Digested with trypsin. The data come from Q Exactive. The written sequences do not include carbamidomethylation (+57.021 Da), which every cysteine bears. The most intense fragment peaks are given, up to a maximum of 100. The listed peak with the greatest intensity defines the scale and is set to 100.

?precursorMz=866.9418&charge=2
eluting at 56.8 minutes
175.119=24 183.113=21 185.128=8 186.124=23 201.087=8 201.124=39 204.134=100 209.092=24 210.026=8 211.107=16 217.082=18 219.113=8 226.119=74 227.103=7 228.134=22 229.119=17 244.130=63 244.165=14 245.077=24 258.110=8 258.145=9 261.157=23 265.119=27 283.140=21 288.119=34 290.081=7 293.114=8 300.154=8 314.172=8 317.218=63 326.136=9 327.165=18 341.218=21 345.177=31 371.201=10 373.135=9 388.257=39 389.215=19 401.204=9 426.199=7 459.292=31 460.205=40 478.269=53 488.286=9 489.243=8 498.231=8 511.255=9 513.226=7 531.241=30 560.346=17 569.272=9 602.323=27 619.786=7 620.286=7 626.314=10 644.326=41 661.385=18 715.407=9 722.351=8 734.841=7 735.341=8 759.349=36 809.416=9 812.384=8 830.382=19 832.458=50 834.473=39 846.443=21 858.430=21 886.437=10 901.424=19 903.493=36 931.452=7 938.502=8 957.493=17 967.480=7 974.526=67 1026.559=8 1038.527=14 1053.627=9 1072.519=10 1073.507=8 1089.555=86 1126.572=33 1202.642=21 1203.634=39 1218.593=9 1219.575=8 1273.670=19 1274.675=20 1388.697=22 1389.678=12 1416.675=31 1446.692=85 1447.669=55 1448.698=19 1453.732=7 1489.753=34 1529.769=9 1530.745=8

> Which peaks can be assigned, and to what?
y2 +GK = 204.134, y3 +I = 317.218, y4 +A = 388.257, y5 +A = 459.292, y6 +T = 560.346, y7 +T = 661.385, y9 +GN = 832.458, y10 +A = 903.493, y11 +A = 974.526, y12 +D = 1089.555, y13 +L = 1202.642, y14 +A = 1273.670, y15 +D = 1388.697, y16 +T = 1489.753, y17++ +K = 809.416, b2 +DK = 244.130, b3 +T = 345.177, b4 +D = 460.205, b5 +A = 531.241, b6 +L = 644.326, b7 +D = 759.349, b8 +A = 830.382, b9 +A = 901.424, b15 = 1416.675, b16 +I = 1529.769, y2-H2O = 186.124, y11-NH3 = 957.493, y12-NH3 = 1072.519, b2-H2O = 226.119, b2-NH3 = 227.103, b3-H2O = 327.165, b5-H2O = 513.226, b6-H2O = 626.314, b8-H2O = 812.384, parent-NH3++ = 858.430, internal-AL = 185.128, internal-LD-CO = 201.124, internal-TD = 217.082, internal-LD = 229.119, internal-DAA = 258.110, internal-TDA = 288.119, internal-DAL = 300.154, internal-TDAL = 401.204, y14 iso1 = 1274.675

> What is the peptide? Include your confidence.
DKTDALDAAGNTTAAIGK
How sure: very high, 99%